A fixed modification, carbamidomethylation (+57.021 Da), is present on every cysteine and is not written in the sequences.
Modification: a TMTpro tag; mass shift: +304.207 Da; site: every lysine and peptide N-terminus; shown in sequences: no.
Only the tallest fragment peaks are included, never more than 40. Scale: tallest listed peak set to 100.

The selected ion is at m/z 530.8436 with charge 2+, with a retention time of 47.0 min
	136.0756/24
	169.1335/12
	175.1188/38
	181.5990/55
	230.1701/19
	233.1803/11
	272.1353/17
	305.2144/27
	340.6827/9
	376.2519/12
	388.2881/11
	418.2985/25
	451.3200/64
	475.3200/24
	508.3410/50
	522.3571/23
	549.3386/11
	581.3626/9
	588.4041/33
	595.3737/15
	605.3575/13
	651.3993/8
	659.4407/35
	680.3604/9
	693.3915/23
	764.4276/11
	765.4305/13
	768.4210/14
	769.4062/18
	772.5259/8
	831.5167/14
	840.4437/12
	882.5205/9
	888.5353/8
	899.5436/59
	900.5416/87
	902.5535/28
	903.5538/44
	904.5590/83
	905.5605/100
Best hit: AVIALNR - near certain, 99%
Formula: C41[13C]7H86N12[15N]2O12
Calculated mass: 1059.6725 Da
Bonds covered: 6 of 6
Order not shown by the fragments: none
Fragment matches: 175.12 y1; 659.44 b4; 588.40 b3; 305.21 cleaved tag; 475.32 b2; 272.14 y2-NH3; 376.25 b1; 772.53 b5

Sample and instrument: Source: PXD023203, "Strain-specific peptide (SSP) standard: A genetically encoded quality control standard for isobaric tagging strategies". Sample organism: Mus musculus. The sample: material: liver; mixed channels: liver from 8 mouse strains (129S1/SvImJ, A/J, C57BL/6J, CAST/EiJ, NOD/ShiLtJ, NZO/HlLtJ, PWK/PhJ, WSB/EiJ). Digested with trypsin. Instrument = Orbitrap Eclipse; fragmentation = HCD.